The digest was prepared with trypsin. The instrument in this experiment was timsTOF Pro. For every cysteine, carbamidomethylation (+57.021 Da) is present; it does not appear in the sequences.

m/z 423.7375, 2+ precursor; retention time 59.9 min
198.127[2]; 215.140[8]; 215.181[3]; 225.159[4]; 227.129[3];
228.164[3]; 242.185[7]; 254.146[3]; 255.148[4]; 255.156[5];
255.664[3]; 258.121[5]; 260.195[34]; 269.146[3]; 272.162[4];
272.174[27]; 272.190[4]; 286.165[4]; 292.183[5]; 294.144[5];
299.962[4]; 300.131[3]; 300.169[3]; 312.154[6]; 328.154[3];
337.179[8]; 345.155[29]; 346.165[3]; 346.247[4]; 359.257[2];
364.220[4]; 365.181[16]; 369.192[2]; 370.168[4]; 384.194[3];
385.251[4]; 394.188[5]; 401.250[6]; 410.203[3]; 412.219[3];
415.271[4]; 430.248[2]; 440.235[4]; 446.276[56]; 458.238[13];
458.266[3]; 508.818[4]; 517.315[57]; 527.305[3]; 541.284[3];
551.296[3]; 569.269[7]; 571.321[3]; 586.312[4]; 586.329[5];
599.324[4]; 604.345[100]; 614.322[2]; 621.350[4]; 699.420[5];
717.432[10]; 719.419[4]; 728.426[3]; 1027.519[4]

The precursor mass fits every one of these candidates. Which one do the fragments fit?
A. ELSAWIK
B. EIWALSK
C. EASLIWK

Answer: A (ELSAWIK). For the b and y ions, the match counts are 5 for A, 2 for B and 2 for C.

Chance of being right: 0.99
Peak assignments: 215.140 -> a2, 242.185 -> y2-H2O, 260.195 -> y2, 272.162 -> int. LSA, 272.174 -> int. WI-CO, 300.169 -> int. WI, 312.154 -> b3-H2O, 345.155 -> int. SAW, 446.276 -> y3, 458.238 -> int. LSAW, 517.315 -> y4, 569.269 -> b5-H2O, 586.329 -> y5-H2O, 604.345 -> y5, 699.420 -> y6-H2O, 717.432 -> y6